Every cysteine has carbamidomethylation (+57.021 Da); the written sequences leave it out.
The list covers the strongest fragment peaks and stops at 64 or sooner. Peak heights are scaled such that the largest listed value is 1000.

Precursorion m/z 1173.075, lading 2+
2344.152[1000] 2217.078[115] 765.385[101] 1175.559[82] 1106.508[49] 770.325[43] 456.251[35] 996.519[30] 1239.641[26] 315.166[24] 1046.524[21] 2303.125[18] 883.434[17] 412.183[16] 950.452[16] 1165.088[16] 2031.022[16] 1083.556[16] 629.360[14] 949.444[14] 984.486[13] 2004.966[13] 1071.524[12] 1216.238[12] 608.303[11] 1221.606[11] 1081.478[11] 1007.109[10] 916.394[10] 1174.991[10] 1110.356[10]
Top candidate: GAPAQDPVFTALAPEDPPDPSPR
ID confidence: probable
Mods: none; Backbone bonds with an ion: 6 of 22; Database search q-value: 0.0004; Source protein: UPF0449 protein C19orf25 homolog (Q9D7E4); Protein's organism: Mus musculus; Precursor neutral mass: 2344.135 Da
Assigned peaks: internal-PAQD (412.18); y4 (456.25); internal-PAQDPV (608.30); internal-PVFTAL (629.36); y7 (765.39); b9 (883.43); b10 (984.49); y10 (1106.51); b13-18 (1221.61); b13 (1239.64); y19-18 (2031.02); y21 (2217.08)

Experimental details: The sample under study is from Mus musculus. The sample: material: sperm from caudal epididymis; time: 8 weeks old; multiplexed genotypes: Tmem232 knockout and wild type. The protein sample was treated with trypsin for digestion. For these measurements the instrument was timsTOF Pro. The software merged each recognised isotope cluster into one peak at charge 1.